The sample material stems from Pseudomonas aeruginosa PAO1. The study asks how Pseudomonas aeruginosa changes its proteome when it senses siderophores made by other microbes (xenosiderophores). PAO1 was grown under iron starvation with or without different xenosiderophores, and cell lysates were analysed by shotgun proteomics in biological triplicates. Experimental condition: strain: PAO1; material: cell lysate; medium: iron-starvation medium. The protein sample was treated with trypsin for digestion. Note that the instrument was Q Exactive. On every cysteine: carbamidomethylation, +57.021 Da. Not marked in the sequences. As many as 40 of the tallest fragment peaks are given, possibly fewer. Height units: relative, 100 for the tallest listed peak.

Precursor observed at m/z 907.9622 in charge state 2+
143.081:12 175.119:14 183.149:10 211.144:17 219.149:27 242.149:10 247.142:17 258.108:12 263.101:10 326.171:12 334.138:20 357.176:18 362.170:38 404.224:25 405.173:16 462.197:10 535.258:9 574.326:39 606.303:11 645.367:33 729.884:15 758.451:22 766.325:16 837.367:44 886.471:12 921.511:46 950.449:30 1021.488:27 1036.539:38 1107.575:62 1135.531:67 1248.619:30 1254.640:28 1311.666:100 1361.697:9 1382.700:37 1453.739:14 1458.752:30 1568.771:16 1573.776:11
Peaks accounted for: 175.119 y1, 404.224 y3, 574.326 y5, 645.367 y6, 758.451 y7, 921.511 y8, 1036.539 y9, 1107.575 y10, 1254.640 y11, 1311.666 y12, 1382.700 y13, 1453.739 y14, 1568.771 y15, 247.142 b2, 362.170 b3, 219.149 a2, 143.081 AA internal, 242.149 LAG internal, 258.108 DAA internal, 263.101 FD internal, 334.138 FDA internal, 405.173 FDAA internal
ID: VFDAAGFADYLAGLTQR (confident, 99%)
Mods: none
Monoisotopic mass: 1813.8999 Da
Precursor mass error: +5.5 ppm
Share of listed intensity explained: 63%
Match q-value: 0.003
Protein: Enolase (eno, Q9HXZ5)
Protein's organism: Pseudomonas aeruginosa
Observed mass: 1813.910 Da